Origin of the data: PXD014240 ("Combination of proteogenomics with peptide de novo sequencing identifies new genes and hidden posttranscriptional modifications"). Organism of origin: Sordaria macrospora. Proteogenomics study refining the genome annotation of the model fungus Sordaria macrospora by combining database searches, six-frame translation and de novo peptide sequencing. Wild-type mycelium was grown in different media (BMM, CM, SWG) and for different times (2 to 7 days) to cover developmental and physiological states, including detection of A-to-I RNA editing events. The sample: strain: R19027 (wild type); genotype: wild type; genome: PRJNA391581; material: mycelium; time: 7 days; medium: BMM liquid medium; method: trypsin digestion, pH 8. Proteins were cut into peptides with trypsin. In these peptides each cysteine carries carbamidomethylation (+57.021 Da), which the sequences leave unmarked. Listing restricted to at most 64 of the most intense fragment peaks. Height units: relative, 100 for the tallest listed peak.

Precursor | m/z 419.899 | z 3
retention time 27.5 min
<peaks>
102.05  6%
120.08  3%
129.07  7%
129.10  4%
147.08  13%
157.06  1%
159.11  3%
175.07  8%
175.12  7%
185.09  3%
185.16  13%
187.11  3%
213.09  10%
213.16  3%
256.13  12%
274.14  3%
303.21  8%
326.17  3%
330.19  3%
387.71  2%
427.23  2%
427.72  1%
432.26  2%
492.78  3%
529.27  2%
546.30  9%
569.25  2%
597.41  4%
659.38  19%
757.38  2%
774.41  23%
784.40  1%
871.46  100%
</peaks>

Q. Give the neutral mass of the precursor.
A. It is 1256.675 Da, since (m/z − 1.00728) × 3 gives that value.

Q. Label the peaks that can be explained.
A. 175.12 (y1 +R), 303.21 (y2 +K), 432.26 (y3 +E), 546.30 (y4 +N), 659.38 (y5 +L), 330.19 (y5^2+), 774.41 (y6 +D), 387.71 (y6^2+), 871.46 (y7 +P), 492.78 (y8^2+ +I), 175.07 (b2 +SS), 274.14 (b3 +V), 529.27 (y4-17), 757.38 (y6-17), 427.23 (y7-18^2+), 427.72 (y7-17^2+), 157.06 (b2-18), 256.13 (b3-18), 147.08 (a2), 159.11 (int(SV-28)), 185.09 (int(PD-28)), 185.16 (int(VI-28)), 187.11 (int(SV)), 213.09 (int(PD)), 213.16 (int(VI)), 326.17 (int(IPD)), 569.25 (int(PDLNE)), 102.05 (E immonium)

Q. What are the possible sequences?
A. SSVIPDLNEKR
Estimated confidence: 99%

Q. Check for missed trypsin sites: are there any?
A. The peptide has 1, after K10.